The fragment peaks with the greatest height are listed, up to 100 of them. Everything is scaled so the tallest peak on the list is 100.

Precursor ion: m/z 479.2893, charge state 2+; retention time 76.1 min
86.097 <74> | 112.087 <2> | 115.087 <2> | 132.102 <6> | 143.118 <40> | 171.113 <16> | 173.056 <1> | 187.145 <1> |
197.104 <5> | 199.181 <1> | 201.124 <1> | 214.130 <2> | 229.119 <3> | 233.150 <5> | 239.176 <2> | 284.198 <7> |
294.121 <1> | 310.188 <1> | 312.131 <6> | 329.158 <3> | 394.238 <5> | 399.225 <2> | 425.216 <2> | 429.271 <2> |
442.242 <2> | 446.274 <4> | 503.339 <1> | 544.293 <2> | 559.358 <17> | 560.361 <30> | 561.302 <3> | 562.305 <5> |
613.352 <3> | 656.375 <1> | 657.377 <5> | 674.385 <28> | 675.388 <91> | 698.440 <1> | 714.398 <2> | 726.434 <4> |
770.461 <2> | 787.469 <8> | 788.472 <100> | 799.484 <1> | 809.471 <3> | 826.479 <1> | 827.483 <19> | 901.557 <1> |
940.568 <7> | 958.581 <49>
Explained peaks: 86.097 is L/I immonium; 143.118 is a2; 674.385 is y6; 559.358 is y5; 171.113 is b2; 787.469 is y7; 284.198 is b3; 132.102 is y1; 394.238 is y7^2; 233.150 is y2; 329.158 is int DGR; 442.242 is int IDGR; 399.225 is b4; 112.087 is R-17 immonium; 656.375 is y6-18; 826.479 is b8
Proposed peptide: GLIDGRLTI
Chance of being right: 0.99
Also possible: none
Modified residues: none
Chemical formula: C42H76N12O13
Calculated monoisotopic mass: 956.5655 Da
Precursor error: -1.5 ppm
Bond coverage: 5 of 8
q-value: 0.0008
Protein: Signal peptidase complex subunit 2 (SPCS2, Q15005)
Precursor neutral mass: 956.564 Da

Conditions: The sample was sourced from Homo sapiens. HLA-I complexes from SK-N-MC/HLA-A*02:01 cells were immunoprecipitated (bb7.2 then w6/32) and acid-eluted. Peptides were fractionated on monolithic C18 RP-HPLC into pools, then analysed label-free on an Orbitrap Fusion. Conditions of this sample: run type: fraction series; strain: SK-N-MC expressing HLA-A*02:01; material: cells; health: Ewing sarcoma; treatment: untreated; extract: HLA class I peptides (bb7.2 immunoprecipitation); fraction: 6. Protease treatment was omitted before the peptides were measured. Mass spectrometer: Orbitrap Fusion.